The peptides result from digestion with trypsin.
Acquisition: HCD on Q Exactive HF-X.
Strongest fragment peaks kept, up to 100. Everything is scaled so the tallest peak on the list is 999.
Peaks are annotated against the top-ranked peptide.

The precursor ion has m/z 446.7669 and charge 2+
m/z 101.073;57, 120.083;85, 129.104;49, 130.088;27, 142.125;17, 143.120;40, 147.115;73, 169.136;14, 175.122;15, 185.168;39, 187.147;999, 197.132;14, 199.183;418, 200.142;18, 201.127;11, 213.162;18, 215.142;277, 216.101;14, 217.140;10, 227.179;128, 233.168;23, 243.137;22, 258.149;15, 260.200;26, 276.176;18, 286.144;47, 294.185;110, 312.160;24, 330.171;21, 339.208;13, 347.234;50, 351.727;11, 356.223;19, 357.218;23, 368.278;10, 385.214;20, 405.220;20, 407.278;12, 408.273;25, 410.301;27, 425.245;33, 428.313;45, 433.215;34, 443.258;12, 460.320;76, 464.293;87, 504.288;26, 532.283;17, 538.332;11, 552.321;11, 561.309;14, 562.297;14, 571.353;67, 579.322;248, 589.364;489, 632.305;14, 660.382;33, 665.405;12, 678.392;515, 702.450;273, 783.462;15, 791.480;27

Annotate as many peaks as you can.
120.083 immonium F, 129.104 y1-18, 130.088 y1-17, 147.115 y1, 185.168 int. LV-28, 187.147 a2, 197.132 b2-18, 213.162 int. LV, 215.142 b2, 276.176 y2-18, 286.144 int. N[+0.9840]GL, 294.185 y2, 385.214 int. LVN[+0.9840]G, 433.215 int. N[+0.9840]GLF, 464.293 y4, 562.297 y5-17, 579.322 y5, 678.392 y6, 791.480 y7

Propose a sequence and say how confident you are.
TLVN[+0.9840]GLFK (prob. 0.99)

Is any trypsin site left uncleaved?
None present.

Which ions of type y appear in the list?
y1, y2, y4, y5, y6 and y7.

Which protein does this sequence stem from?
Alpha,alpha-phosphotrehalase (treC, A0A1D2LT62, Brochothrix thermosphacta), residues 472 to 479.

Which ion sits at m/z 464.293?
You are looking at y4 at m/z 464.293, which corresponds to the last 4 residues (GLFK), charge 1+.